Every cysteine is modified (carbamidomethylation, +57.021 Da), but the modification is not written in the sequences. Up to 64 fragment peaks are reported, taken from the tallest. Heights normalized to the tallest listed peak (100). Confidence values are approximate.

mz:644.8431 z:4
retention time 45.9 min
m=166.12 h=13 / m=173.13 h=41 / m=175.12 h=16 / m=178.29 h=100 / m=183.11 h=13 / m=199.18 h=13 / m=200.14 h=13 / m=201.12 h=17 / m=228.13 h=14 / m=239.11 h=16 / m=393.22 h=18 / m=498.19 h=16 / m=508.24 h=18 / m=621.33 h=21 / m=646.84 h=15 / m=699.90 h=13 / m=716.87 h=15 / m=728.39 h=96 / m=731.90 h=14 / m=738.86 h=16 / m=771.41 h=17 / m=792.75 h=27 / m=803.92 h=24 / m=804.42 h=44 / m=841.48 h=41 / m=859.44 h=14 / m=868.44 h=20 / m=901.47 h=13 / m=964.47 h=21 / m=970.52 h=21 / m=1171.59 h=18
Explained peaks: 393.22: y3, 508.24: y4, 621.33: y5, 964.47: y8, 646.84: y11++, 731.90: y13++, 803.92: y15++, 868.44: y16++, 792.75: y21+++, 201.12: b2, 728.39: b6, 841.48: b7, 970.52: b8, 1171.59: b11, 699.90: y13-CH4SO++, 859.44: y16-H2O++, 183.11: b2-H2O, 173.13: a2, 804.42: y15++ isotope
Matches:
1. SLLREEIEGSGILSKDDIIDVM[Oxidation]K [99%]
Modifications: oxidation on M22
Formula: C110H190N28O40S
Protein match: DNA-directed RNA polymerase subunit beta (rpoB, P0A8V4)
Position in protein: 408-430
Protein's organism: Escherichia coli
Order not fixed by the main ion series: S1-L2, L3-E6, G9-S10, L13-K15, D16-I18, V21-K23

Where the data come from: The biological source of the sample is Escherichia coli. The study develops and validates false-discovery-rate estimation for protein-protein interactions identified by crosslinking mass spectrometry in E. coli. In this dataset, complexes affinity-purified from E. coli K12 strains with endogenously SPA-tagged RpoB, NusG or YacL were crosslinked with the photoactivatable crosslinker sulfo-SDA. Crosslinked peptides were separated by size exclusion and acquired per fraction in duplicate injections to map the binding site of YacL on RNA polymerase. Anti-FLAG pulldown with TEV elution; sulfo-SDA crosslinking (50-1000 µM) with UV stimulation at 365 nm; LysC/trypsin digestion; Superdex peptide SEC fractionation; nanoLC on 50 cm EASY-Spray C18; Orbitrap Fusion Lumos DDA with HCD; xiSEARCH. Experimental condition: run type: fraction series; strain: K12; material: affinity pull-down eluate from cell lysate; genotype: SPA-tagged yacL; treatment: anti-FLAG pull-down, bait YacL; extract: sulfo-SDA crosslinked tryptic peptides, peptide size exclusion fraction; fraction: SEC fraction 07. For digestion, trypsin was used. Instrument of acquisition: Orbitrap Fusion Lumos.